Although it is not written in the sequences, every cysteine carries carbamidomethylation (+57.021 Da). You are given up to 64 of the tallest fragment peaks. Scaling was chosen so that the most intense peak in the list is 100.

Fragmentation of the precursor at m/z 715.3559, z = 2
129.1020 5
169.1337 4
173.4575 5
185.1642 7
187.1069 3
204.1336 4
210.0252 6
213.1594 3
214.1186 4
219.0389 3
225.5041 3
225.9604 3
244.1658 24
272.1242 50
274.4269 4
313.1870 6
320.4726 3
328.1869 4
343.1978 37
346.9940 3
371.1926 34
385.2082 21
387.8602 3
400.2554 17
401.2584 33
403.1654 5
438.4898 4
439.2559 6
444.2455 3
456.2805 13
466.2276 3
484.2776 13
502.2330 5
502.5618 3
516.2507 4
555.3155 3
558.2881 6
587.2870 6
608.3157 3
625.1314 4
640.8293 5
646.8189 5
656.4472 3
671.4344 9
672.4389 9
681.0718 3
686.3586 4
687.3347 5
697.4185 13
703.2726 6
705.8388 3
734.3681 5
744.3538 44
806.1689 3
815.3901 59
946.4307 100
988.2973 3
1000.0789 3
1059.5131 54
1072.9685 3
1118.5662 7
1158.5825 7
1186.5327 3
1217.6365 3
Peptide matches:
1) VGDVIMAGENAEPK, very high, 99%
Modifications: none
Monoisotopic mass: 1428.6919 Da
Error: +3.8 ppm
Matched intensity: 68%
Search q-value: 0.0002
From protein: Large ribosomal subunit protein uL2 (rplB, Q3ZZM1)
Observed mass: 1428.697 Da
Order not fixed by the main ion series: V1-D3, A11-E12, P13-K14
Peak labels: a2+ at 129.1020, int. VI-CO at 185.1642, int. VI at 213.1594, y2+ at 244.1658, b3+ at 272.1242, int. DVI at 328.1869, a4+ at 343.1978, b4+ at 371.1926, int. GDVI at 385.2082, y4+ at 444.2455, a5+ at 456.2805, b5+ at 484.2776, y5+ at 558.2881, b7+ at 686.3586, y6+ at 687.3347, y7+ at 744.3538, y8+ at 815.3901, y9+ at 946.4307, y10+ at 1059.5131, y11+ at 1158.5825, b12+ at 1186.5327

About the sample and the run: Taxonomy: Dehalococcoides mccartyi CBDB1. Experimental condition: strain: CBDB1; material: cells; medium: carbonate-buffered synthetic medium with acetate, hydrogen and 1,2,3-trichlorobenzene. Digestion was done with trypsin.